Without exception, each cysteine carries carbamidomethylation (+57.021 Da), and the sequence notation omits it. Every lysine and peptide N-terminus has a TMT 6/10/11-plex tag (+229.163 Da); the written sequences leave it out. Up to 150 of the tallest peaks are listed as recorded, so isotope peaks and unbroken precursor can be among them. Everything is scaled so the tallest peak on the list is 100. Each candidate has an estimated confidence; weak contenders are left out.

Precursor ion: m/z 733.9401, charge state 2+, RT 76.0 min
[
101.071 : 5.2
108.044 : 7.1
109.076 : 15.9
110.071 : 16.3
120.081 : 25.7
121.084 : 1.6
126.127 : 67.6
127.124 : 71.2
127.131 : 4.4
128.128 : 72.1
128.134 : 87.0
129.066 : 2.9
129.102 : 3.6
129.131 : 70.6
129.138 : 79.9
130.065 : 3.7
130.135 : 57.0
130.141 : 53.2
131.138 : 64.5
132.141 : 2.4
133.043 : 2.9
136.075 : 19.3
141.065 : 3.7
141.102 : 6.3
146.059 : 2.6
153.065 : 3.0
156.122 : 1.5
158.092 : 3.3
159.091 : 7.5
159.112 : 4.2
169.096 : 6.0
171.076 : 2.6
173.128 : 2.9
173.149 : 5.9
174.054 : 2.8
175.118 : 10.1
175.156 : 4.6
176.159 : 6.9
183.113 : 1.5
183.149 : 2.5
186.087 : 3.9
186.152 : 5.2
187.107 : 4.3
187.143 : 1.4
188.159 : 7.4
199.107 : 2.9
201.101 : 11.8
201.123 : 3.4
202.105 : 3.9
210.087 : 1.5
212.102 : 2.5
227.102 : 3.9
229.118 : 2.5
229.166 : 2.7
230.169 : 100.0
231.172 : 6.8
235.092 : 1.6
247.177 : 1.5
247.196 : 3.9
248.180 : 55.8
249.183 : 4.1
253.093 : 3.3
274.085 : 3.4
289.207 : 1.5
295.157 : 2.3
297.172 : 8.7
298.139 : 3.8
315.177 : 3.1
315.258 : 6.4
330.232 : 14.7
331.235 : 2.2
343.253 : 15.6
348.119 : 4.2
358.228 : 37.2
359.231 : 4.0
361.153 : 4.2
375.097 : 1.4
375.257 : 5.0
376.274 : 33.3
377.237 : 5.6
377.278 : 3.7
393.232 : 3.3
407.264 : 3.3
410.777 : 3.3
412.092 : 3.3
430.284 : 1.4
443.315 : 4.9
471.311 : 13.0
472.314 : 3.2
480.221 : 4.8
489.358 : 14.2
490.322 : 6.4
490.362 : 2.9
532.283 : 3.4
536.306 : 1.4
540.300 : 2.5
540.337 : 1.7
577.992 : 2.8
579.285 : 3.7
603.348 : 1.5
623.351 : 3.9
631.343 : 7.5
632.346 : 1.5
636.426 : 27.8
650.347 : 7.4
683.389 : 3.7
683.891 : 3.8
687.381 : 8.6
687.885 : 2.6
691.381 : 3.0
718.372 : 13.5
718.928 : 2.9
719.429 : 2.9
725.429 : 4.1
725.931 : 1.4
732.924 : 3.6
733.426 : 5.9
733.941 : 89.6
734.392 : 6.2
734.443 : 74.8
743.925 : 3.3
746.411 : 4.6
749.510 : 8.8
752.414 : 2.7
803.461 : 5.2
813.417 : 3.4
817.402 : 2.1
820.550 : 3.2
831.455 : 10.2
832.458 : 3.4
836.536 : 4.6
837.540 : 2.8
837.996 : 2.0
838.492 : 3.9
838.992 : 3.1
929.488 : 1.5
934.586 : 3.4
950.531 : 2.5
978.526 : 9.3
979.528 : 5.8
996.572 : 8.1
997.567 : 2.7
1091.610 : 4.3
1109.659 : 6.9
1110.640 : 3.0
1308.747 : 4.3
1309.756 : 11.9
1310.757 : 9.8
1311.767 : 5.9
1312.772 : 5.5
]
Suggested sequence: QICSLFLK, probability 99%
PTMs: only the fixed ones | Theoretical neutral mass: 1465.8733 Da | Share of listed intensity explained: 71% | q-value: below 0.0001 | Protein match: DNA helicase B (Helb, Q6NVF4) | Position in protein: 120-127 | Species: Mus musculus | Observed mass: 1465.866 Da
Fragment matches: 376.274 y(1) | 489.358 y(2) | 636.426 y(3) | 749.510 y(4) | 375.257 y(4)++ | 836.536 y(5) | 996.572 y(6) | 1109.659 y(7) | 358.228 b(1) | 471.311 b(2) | 631.343 b(3) | 718.372 b(4) | 831.455 b(5) | 978.526 b(6) | 1091.610 b(7) | 330.232 a(1) | 443.315 a(2) | 603.348 a(3) | 803.461 a(5) | 950.531 a(6) | 725.429 precursor-NH3++ | 733.941 precursor++ | 361.153 internal ICS | 101.071 immonium Q | 120.081 immonium F | 133.043 immonium C(cam) | 230.169 tag ion | 126.127 tag reporter | 127.124 tag reporter | 127.131 tag reporter | 128.128 tag reporter | 128.134 tag reporter | 129.131 tag reporter | 129.138 tag reporter | 130.135 tag reporter | 130.141 tag reporter | 131.138 tag reporter | 121.084 immonium F iso1 | 132.141 tag reporter iso1 | 231.172 tag ion iso1 | 331.235 a(1) iso1 | 359.231 b(1) iso1 | 377.278 y(1) iso1 | 472.314 b(2) iso1 | 490.362 y(2) iso1 | 632.346 b(3) iso1 | 725.931 precursor-NH3++ iso1 | 734.443 precursor++ iso1 | 832.458 b(5) iso1 | 837.540 y(5) iso1 | 979.528 b(6) iso1 | 997.567 y(6) iso1

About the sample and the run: The sample was prepared from Mus musculus. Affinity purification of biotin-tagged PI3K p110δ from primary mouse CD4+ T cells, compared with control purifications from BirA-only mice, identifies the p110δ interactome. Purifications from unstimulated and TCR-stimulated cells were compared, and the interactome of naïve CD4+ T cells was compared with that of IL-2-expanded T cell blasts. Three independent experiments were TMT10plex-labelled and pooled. Sample conditions: material: CD4+ T cell blasts; extract: streptavidin affinity purification; mixed: p110δ-AviTag vs control pull-down, unstimulated vs TCR-stimulated. Proteolysis: trypsin. Acquired on Q Exactive Plus with HCD.